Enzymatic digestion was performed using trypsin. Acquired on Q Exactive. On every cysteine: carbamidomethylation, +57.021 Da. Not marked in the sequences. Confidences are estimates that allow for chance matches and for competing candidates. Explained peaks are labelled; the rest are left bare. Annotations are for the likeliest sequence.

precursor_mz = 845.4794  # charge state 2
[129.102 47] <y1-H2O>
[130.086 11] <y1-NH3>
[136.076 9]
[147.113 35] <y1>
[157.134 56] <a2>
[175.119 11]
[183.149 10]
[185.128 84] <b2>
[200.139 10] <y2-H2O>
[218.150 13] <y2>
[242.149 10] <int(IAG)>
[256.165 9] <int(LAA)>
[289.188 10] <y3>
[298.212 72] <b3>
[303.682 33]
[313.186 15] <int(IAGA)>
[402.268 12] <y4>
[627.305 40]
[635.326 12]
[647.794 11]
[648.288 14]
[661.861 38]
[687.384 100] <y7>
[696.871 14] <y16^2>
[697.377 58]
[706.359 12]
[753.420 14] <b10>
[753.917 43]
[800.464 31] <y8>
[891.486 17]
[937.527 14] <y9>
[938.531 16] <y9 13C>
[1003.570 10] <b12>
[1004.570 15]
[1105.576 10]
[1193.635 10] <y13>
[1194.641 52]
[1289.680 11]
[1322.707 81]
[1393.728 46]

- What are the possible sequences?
  AIIAGAGGAAHLPGMLAAK
Confidence in the match: secure

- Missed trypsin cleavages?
  Missed cleavages: none.